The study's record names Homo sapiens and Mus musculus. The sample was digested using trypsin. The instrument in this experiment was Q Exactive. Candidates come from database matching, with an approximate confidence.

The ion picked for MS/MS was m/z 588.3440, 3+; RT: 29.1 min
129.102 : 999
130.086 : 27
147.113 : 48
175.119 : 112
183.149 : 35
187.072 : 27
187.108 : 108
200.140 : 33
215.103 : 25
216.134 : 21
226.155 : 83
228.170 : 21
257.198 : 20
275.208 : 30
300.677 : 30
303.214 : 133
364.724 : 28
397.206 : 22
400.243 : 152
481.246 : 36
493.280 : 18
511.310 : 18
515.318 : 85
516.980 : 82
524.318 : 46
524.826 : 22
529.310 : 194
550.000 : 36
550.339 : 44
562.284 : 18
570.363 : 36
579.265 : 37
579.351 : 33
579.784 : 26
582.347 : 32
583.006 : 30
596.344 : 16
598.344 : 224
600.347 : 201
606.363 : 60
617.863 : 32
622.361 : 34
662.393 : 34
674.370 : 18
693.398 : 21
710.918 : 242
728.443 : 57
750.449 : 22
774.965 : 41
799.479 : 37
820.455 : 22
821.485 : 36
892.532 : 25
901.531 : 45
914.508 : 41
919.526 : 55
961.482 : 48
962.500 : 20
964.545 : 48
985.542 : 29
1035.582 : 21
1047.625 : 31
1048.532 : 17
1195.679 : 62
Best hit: DVKPKPIADAKAPEKR (firm)
Molecular formula: C78H135N23O23
Calculated monoisotopic mass: 1762.0101 Da
Explained intensity: 54%
Cleavages seen: 13 of 15
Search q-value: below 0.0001
Organism: Homo sapiens
Peak annotations:
| m/z | ion |
|---|---|
| 175.119 | y1+ |
| 187.072 | int. AD |
| 187.108 | a2+ |
| 200.140 | int. AK |
| 215.103 | b2+ |
| 226.155 | int. KP |
| 228.170 | int. VK |
| 300.677 | y5++ |
| 303.214 | y2+ |
| 364.724 | y6++ |
| 397.206 | int. PIAD |
| 400.243 | y7++ |
| 493.280 | y9++ |
| 516.980 | y14+++ |
| 529.310 | y4+ |
| 550.000 | y15+++ |
| 550.339 | b5-H2O+ |
| 582.347 | b11++ |
| 596.344 | int. PIADAK |
| 598.344 | y11++ |
| 600.347 | y5+ |
| 617.863 | b12++ |
| 622.361 | int. PKPIAD |
| 662.393 | y12++ |
| 710.918 | y13++ |
| 728.443 | y6+ |
| 774.965 | y14++ |
| 799.479 | y7+ |
| 914.508 | y8+ |
| 964.545 | b9+ |
| 985.542 | y9+ |
| 1035.582 | b10+ |
| 1195.679 | y11+ |